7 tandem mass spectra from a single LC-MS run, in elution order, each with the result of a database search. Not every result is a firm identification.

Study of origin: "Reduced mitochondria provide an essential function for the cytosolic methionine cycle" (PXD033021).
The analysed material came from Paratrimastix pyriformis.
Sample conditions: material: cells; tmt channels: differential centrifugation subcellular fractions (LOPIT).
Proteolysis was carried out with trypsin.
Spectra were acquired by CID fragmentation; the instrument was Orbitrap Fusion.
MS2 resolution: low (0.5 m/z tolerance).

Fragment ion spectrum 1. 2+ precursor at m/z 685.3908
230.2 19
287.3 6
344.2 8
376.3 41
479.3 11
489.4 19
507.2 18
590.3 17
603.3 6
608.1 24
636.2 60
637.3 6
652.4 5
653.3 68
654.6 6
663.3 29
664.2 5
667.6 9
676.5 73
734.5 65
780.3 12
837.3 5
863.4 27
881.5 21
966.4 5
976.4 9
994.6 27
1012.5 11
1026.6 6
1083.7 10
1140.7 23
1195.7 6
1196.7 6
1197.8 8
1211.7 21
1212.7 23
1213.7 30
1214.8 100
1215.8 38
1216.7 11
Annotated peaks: 376.3 (y1) | 489.4 (y2) | 590.3 (y3) | 734.5 (y5) | 1026.6 (y7) | 1083.7 (y8) | 287.3 (b1) | 344.2 (b2) | 507.2 (b3) | 636.2 (b4) | 780.3 (b6) | 881.5 (b7) | 994.6 (b8) | 976.4 (b8-H2O) | 479.3 (a3) | 863.4 (y6 or b7-H2O) | 676.5 (p-H2O++) | 637.3 (b4 isotope)
Potential peptides:
* [+229.1629]-GGYEGSTLK[+229.1629]	very high
Share of listed intensity explained: 49%; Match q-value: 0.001; Termini: one end was not made by the enzyme

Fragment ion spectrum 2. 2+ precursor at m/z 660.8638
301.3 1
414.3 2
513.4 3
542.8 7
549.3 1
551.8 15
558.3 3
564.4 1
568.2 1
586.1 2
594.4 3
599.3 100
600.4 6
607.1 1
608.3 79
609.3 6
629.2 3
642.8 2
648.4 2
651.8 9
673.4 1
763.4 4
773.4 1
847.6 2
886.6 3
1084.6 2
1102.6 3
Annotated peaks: 763.4 (y8) | 558.3 (b3) | 773.4 (b6) | 886.6 (b7) | 1102.6 (b9) | 551.8 (b9++) | 1084.6 (b9-H2O) | 651.8 (p-H2O++)
Potential peptides:
* [+229.1629]-QTVAGSIDTIS	high
Share of listed intensity explained: 15%; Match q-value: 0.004; Termini: one end was not made by the enzyme

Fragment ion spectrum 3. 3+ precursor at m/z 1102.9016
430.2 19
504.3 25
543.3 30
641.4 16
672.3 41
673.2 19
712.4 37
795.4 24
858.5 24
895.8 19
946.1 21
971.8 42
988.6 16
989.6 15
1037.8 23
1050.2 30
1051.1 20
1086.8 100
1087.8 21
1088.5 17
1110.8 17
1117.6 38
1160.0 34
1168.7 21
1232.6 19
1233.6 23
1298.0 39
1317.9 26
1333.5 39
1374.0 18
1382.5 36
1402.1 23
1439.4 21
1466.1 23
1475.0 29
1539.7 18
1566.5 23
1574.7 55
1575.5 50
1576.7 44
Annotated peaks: 504.3 (y2) | 641.4 (y3) | 712.4 (y4) | 988.6 (y6) | 1117.6 (y7) | 1232.6 (y8) | 895.8 (y11++) | 946.1 (y12++) | 1168.7 (y16++) | 1317.9 (y18++) | 1382.5 (y19++) | 1439.4 (y20++) | 1475.0 (y21++) | 430.2 (b2) | 543.3 (b3) | 672.3 (b4) | 858.5 (b5) | 1160.0 (b16++) | 1233.6 (b17++) | 1298.0 (b18++) | 1333.5 (b19++) | 1402.1 (b20++) | 673.2 (b4 isotope)
Potential peptides:
* [+229.1629]-EAIEWLDSN[+0.9840]QTAEK[+229.1629]DEFEAHQK[+229.1629]	low
* [+229.1629]-EAIEWLDSNQ[+0.9840]TAEK[+229.1629]DEFEAHQK[+229.1629]	very low

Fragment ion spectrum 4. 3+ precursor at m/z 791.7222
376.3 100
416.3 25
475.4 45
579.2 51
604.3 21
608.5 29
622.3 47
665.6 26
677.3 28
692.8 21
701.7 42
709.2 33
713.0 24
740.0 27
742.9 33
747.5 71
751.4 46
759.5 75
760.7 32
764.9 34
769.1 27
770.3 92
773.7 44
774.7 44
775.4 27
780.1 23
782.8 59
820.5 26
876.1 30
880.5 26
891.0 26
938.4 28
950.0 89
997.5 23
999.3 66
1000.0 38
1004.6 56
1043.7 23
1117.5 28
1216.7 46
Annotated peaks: 376.3 (y1) | 475.4 (y2) | 622.3 (y3) | 751.4 (y4) | 880.5 (y5) | 1043.7 (y6) | 759.5 (b5) | 1117.5 (b9) | 1216.7 (b10) | 747.5 (b12++) | 950.0 (b15++) | 999.3 (b16++) | 604.3 (y3-H2O) | 713.0 (y10-H2O++)
Potential peptides:
* [+229.1629]-EADVDGDGQ[+0.9840]VNYEEFVK[+229.1629]	high
Share of listed intensity explained: 43%; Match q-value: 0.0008

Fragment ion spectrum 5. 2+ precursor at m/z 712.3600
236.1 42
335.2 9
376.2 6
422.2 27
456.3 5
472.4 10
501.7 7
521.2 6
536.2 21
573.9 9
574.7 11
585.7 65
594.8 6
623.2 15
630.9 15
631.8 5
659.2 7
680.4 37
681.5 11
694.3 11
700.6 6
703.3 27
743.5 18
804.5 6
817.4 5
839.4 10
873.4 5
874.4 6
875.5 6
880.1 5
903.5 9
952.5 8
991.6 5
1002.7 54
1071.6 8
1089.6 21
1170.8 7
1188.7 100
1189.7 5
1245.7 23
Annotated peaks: 236.1 (y2) | 335.2 (y3) | 422.2 (y4) | 521.2 (y5) | 839.4 (y8) | 952.5 (y9) | 472.4 (b2) | 743.5 (b5) | 903.5 (b6) | 1002.7 (b7) | 1089.6 (b8) | 1188.7 (b9) | 1245.7 (b10) | 1071.6 (b8-H2O) | 1170.8 (b9-H2O) | 875.5 (a6) | 703.3 (p-H2O++) | 1189.7 (b9 isotope)
Potential peptides:
* [+229.1629]-EILGTC[+57.0215]VSVGC[+57.0215]	very high
Share of listed intensity explained: 59%; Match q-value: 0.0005; Termini: one end was not made by the enzyme

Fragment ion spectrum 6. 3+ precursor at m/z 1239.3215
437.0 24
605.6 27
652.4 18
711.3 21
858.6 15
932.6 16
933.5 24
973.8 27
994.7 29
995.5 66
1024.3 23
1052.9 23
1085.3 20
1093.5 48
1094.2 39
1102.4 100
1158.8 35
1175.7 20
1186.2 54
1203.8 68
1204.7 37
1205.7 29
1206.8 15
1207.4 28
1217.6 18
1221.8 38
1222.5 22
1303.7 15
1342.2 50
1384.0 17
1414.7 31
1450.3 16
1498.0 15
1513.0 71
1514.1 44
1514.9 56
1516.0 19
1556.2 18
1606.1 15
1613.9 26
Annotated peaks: 605.6 (y3) | 932.6 (y6) | 1203.8 (y9) | 1513.0 (y12) | 1613.9 (y13) | 652.4 (b4) | 437.0 (b6++) | 973.8 (b7) | 1217.6 (b9) | 995.5 (b15++) | 1102.4 (b17++) | 1342.2 (b22++) | 1450.3 (b24++) | 1556.2 (b26++) | 1384.0 (b23-H2O++) | 1498.0 (b25-H2O++) | 1204.7 (y9 isotope) | 1514.1 (y12 isotope)
Potential peptides:
* [+229.1629]-TALHGYTDEPVWN[+0.9840]C[+57.0215]DITPLVGLTDLVQTK[+229.1629]	moderate
* [+229.1629]-TALHGYTDEPVWNC[+57.0215]DITPLVGLTDLVQTK[+229.1629] with an M+1 precursor	very low
The extra dalton could be deamidation or an isotope peak.

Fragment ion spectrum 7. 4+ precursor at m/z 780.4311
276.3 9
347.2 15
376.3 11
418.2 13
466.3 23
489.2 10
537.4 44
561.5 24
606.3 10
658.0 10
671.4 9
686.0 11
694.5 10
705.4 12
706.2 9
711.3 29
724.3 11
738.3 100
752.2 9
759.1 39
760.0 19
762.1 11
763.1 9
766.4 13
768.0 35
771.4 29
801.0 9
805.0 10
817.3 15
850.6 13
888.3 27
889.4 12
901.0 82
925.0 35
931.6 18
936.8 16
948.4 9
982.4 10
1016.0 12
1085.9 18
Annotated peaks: 276.3 (y2) | 347.2 (y3) | 418.2 (y4) | 489.2 (y5) | 817.3 (y8) | 888.3 (y9) | 759.1 (y15++) | 537.4 (b8++) | 686.0 (b11++) | 850.6 (b14++) | 1016.0 (b17++) | 801.0 (b13++ or y16-H2O++) | 889.4 (y9 isotope)
Potential peptides:
* [+229.1629]-RVLAAYGIPTVETVVC[+57.0215]ATVAEAQAAATR with an M+1 precursor	high
Share of listed intensity explained: 28%; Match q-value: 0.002